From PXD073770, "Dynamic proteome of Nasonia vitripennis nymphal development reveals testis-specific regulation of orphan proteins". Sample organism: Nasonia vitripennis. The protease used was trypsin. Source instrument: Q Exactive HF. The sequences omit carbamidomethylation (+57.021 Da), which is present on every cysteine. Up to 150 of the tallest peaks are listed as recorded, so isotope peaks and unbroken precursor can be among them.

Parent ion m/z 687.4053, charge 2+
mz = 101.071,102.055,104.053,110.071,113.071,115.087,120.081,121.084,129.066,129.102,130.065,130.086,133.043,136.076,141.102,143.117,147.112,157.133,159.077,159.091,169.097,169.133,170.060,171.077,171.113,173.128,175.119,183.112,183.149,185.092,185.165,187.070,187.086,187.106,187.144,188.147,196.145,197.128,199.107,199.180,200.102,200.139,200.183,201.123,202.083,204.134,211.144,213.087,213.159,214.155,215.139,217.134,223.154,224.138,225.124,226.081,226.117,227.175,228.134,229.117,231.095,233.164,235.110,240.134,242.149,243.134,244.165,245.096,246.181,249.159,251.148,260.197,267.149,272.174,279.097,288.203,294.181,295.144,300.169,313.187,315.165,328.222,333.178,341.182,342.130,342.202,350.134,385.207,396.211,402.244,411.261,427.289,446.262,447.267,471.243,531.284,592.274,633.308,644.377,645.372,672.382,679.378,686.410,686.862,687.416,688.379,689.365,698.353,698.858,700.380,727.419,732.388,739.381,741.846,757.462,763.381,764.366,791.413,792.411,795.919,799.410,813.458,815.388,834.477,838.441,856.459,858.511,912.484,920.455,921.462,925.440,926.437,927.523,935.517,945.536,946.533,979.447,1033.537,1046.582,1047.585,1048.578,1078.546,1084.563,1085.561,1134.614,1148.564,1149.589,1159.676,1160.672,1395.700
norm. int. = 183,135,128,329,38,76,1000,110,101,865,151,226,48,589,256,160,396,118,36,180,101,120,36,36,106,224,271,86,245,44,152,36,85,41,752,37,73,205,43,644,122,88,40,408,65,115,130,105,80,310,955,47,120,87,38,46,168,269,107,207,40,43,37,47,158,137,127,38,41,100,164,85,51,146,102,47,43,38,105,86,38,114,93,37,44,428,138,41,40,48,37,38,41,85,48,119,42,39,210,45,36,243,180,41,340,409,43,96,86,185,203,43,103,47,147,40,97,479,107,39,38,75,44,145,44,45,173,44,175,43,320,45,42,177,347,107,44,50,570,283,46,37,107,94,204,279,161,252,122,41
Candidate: TLITSTIIENIR [99%]
Modifications: none
Molecular formula: C60H108N16O20
Explained intensity: 22%
Cleavages seen: 10 of 11
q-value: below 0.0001
Neutral mass: 1372.796 Da
Order not shown by the fragments: T1-L2
Marked peaks:
102.06: immonium E
175.12: y1
187.14: a2
188.15: a2 M+1
197.13: b2-H2O
215.14: b2
288.20: y2
328.22: b3
402.24: y3
411.26: b4-H2O
531.28: y4
644.38: y5
757.46: y6
858.51: y7
927.52: y8-H2O
945.54: y8
946.53: y8 M+1
1046.58: y9
1047.59: y9 M+1
1159.68: y10
1160.67: y10 M+1
Further peaks fit a co-eluting peptide: LLDIEPM[Oxidation]MGVLK (2+, m/z 687.87): y1 147.11, b2 227.18, y2 260.20, b3 342.20, y7 791.41, y8 920.46, y9 1033.54, y10 1148.56